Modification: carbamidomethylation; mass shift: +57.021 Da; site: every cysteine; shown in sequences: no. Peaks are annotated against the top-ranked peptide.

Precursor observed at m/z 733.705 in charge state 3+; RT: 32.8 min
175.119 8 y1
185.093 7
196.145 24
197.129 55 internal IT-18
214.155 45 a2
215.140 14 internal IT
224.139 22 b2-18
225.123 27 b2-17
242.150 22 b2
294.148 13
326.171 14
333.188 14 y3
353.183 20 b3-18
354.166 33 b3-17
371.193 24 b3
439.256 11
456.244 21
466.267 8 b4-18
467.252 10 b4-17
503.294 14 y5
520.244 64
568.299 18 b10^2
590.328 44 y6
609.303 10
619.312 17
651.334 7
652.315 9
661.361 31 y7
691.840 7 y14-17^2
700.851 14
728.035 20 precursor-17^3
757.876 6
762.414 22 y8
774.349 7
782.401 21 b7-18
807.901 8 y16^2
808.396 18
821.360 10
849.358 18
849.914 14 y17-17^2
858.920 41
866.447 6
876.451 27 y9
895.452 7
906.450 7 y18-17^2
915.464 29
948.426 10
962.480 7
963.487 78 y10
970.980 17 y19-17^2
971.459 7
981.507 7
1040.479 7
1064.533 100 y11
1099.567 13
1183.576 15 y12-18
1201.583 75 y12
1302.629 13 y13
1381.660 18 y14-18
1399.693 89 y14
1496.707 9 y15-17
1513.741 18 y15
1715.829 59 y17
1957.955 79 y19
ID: QLEITTNPTHTSNTASGIASR [secure]
Mods: none | Elemental formula: C90H151N29O35 | Monoisotopic mass: 2198.0927 Da | Matched intensity: 73% | Organism: Sordaria macrospora | Order taken from the database: Q1-L2, G17-I18, A19-S20

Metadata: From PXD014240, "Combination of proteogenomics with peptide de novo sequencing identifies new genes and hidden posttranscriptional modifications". The biological material was derived from Sordaria macrospora. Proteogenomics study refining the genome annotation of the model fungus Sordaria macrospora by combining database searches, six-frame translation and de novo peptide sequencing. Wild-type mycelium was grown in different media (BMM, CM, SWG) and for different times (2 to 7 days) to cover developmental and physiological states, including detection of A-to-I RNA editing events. Conditions of this sample: strain: R19027 (wild type); genotype: wild type; genome: PRJNA391581; material: mycelium; time: 7 days; medium: BMM liquid medium; method: trypsin digestion, pH 8. Proteins were proteolysed with trypsin.